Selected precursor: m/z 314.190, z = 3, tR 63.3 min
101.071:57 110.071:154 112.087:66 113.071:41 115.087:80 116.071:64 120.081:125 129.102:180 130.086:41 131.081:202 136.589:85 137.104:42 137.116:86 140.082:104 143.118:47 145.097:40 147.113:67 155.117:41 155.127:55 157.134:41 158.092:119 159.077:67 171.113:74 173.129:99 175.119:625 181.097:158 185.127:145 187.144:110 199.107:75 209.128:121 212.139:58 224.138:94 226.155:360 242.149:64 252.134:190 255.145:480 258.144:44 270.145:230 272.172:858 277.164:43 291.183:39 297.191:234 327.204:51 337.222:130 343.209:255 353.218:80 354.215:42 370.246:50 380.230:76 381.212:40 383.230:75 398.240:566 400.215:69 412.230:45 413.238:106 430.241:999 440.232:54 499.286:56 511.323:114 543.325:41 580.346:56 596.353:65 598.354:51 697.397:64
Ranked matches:
- KPTALSAPR, 0.99
Elemental formula: C41H73N13O12
Theoretical neutral mass: 939.5502 Da
Explained intensity: 72%
Bonds covered: 7 of 8
Protein's organism: Homo sapiens
Order not fixed by the main ion series: K1-P2
Fragment annotation: immonium R-NH3 112.087 | internal SA-CO 131.081 | y2++ 136.589 | internal AL-CO 157.134 | y1-NH3+ 158.092 | internal SA 159.077 | internal PT-CO 171.113 | y1+ 175.119 | internal PT-H2O 181.097 | internal AL 185.127 | internal PT 199.107 | b2-NH3+ 209.128 | b2+ 226.155 | internal PTA-H2O 252.134 | y2-NH3+ 255.145 | internal PTA 270.145 | y2+ 272.172 | b3+ 327.204 | y3+ 343.209 | a4+ 370.246 | b4-H2O+ 380.230 | b4-NH3+ 381.212 | internal PTAL 383.230 | b4+ 398.240 | y4-H2O+ 412.230 | y4+ 430.241 | b5+ 511.323 | y5+ 543.325 | b6-H2O+ 580.346 | y6-H2O+ 596.353 | b6+ 598.354 | y7-H2O+ 697.397

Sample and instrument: Organism(s): Homo sapiens. Experimental condition: material: formalin-fixed paraffin-embedded tumor tissue; clinical group: diffuse large B-cell lymphoma; mixed: patient tumor and super-SILAC cell line standard; extract: tryptic peptides, strong anion exchange fractionation. Protease: trypsin. Peptides were fragmented with HCD.